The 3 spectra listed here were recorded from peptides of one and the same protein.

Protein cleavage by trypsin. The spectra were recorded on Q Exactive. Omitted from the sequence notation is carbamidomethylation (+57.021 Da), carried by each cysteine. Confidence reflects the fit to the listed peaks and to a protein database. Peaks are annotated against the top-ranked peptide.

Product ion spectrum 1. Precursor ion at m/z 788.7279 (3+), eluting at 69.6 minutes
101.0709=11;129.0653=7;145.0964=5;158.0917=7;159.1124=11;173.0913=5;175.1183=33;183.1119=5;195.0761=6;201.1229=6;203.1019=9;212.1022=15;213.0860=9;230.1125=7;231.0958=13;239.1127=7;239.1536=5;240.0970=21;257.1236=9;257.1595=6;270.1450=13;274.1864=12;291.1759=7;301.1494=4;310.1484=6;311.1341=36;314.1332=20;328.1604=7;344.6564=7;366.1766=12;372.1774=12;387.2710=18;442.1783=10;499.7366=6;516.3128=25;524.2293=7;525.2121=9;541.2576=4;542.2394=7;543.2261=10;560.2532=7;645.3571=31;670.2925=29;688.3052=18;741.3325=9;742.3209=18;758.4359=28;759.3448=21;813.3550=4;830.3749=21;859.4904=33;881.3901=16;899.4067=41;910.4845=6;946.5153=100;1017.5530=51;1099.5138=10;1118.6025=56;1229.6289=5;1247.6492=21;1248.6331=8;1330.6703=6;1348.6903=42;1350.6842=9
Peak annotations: 175.1183 -> y1; 274.1864 -> y2; 387.2710 -> y3; 516.3128 -> y4; 645.3571 -> y5; 758.4359 -> y6; 859.4904 -> y7; 946.5153 -> y8; 1017.5530 -> y9; 1118.6025 -> y10; 1247.6492 -> y11; 1348.6903 -> y12; 257.1236 -> b2; 328.1604 -> b3; 560.2532 -> b5; 688.3052 -> b6; 759.3448 -> b7; 830.3749 -> b8; 158.0917 -> y1-NH3; 257.1595 -> y2-NH3; 1229.6289 -> y11-H2O; 1330.6703 -> y12-H2O; 239.1127 -> b2-H2O; 240.0970 -> b2-NH3; 310.1484 -> b3-H2O; 311.1341 -> b3-NH3; 442.1783 -> b4-NH3; 542.2394 -> b5-H2O; 543.2261 -> b5-NH3; 670.2925 -> b6-H2O; 741.3325 -> b7-H2O; 742.3209 -> b7-NH3; 813.3550 -> b8-NH3; 899.4067 -> b9-H2O; 1099.5138 -> b11-H2O; 101.0709 -> a1; 145.0964 -> int. TA-CO; 173.0913 -> int. TA; 183.1119 -> int. VT-H2O; 201.1229 -> int. VT; 203.1019 -> int. TE-CO; 212.1022 -> int. TQ-H2O; 213.0860 -> int. TE-H2O; 230.1125 -> int. TQ; 231.0958 -> int. TE; 301.1494 -> int. TQA; 372.1774 -> int. IEE
Candidate sequences:
1. QQAMTQAASVTETASTIEEIVR: 99%

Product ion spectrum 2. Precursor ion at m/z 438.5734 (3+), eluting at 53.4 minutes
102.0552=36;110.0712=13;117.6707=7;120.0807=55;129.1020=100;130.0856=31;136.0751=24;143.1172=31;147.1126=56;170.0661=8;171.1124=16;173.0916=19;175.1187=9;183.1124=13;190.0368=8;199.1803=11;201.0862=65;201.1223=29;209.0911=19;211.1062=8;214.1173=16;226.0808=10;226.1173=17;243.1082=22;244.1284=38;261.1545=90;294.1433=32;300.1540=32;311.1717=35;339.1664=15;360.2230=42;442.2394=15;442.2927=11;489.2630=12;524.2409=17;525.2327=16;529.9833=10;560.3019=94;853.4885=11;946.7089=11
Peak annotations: 147.1126 -> y1; 261.1545 -> y2; 360.2230 -> y3; 489.2630 -> y4; 560.3019 -> y5; 243.1082 -> b2; 129.1020 -> y1-H2O; 130.0856 -> y1-NH3; 244.1284 -> y2-NH3; 226.0808 -> b2-NH3; 339.1664 -> b3-NH3; 524.2409 -> b5-H2O; 525.2327 -> b5-NH3; 143.1172 -> int. GL-CO; 171.1124 -> int. GL; 173.0916 -> int. AE-CO; 201.0862 -> int. AE; 214.1173 -> int. VN; 300.1540 -> int. IEG; 102.0552 -> immonium E
Candidate sequences:
1. QNIEGLVAEVNK: 99%

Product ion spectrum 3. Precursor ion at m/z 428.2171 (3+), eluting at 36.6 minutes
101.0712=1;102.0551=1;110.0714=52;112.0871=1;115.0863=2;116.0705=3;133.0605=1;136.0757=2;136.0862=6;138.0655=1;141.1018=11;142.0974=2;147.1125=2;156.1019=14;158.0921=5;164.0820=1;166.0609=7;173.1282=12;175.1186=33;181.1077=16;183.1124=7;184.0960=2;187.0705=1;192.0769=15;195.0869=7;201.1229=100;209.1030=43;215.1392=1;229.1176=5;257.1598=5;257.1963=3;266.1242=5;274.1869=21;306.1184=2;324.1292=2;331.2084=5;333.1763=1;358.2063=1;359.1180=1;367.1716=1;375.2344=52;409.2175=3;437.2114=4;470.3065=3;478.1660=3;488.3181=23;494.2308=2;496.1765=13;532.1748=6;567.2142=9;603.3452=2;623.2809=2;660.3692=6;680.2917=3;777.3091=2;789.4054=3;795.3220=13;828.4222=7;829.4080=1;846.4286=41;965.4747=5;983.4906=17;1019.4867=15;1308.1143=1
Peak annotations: 175.1186 -> y1; 274.1869 -> y2; 375.2344 -> y3; 488.3181 -> y4; 603.3452 -> y5; 660.3692 -> y6; 789.4054 -> y7; 846.4286 -> y8; 983.4906 -> y9; 229.1176 -> b2; 437.2114 -> b4; 494.2308 -> b5; 623.2809 -> b6; 680.2917 -> b7; 795.3220 -> b8; 158.0921 -> y1-NH3; 257.1598 -> y2-NH3; 358.2063 -> y3-NH3; 470.3065 -> y4-H2O; 828.4222 -> y8-H2O; 829.4080 -> y8-NH3; 965.4747 -> y9-H2O; 777.3091 -> b8-H2O; 201.1229 -> a2; 409.2175 -> a4; 181.1077 -> int. AH-CO; 187.0705 -> int. GE; 195.0869 -> int. HG; 209.1030 -> int. AH; 215.1392 -> int. LT; 266.1242 -> int. AHG; 306.1184 -> int. HGE-H2O; 324.1292 -> int. HGE; 359.1180 -> int. GEGD; 102.0551 -> immonium E; 110.0714 -> immonium H; 112.0871 -> immonium R-NH3
Candidate sequences:
1. DIAHGEGDLTVR: 99%

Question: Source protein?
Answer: Methyl-accepting chemotaxis protein (HMPREF9195_00325, A0AA87NN47, Treponema medium).

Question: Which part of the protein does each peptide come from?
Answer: DIAHGEGDLTVR (362-373), QQAMTQAASVTETASTIEEIVR (440-461), QNIEGLVAEVNK (720-731).

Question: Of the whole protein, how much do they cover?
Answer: Residues covered: 46; residues in the protein: 734; coverage: 6%.